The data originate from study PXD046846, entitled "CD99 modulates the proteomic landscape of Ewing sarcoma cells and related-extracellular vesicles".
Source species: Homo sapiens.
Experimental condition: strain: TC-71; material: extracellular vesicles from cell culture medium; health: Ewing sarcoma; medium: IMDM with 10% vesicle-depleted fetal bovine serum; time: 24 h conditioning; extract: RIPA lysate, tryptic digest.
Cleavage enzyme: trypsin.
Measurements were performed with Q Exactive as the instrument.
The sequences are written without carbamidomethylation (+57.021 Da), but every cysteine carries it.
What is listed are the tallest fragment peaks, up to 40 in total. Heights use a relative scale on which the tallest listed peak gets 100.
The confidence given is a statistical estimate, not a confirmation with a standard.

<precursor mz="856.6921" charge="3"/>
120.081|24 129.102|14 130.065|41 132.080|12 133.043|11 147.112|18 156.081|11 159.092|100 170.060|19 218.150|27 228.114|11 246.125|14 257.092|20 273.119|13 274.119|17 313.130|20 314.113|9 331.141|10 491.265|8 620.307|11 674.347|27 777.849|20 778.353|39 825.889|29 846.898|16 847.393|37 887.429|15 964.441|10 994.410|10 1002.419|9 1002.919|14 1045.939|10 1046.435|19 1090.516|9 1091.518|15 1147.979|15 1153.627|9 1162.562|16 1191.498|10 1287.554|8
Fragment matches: 147.112 = y1, 218.150 = y2, 491.265 = y4, 620.307 = y5, 964.441 = y8, 1287.554 = y11, 1002.419 = y18²⁺, 1045.939 = y19²⁺, 1147.979 = y21²⁺, 1191.498 = y22²⁺, 274.119 = b2, 331.141 = b3, 129.102 = y1-H2O, 313.130 = b3-H2O, 246.125 = a2, 273.119 = internal SGGA, 120.081 = immonium F, 133.043 = immonium C(cam), 159.092 = immonium W, 1002.919 = y18²⁺+i, 1046.435 = y19²⁺+i
Candidate: WSGFSGGAIECETAENTEECIAK and a sodium ion in place of a proton (+21.982 Da), position not fixed by the fragments
Estimated confidence: 0.90
Competing matches: none in contention
Protein: Serotransferrin (TF, Q29443) | Species: Bos taurus | Measured neutral mass: 2567.054 Da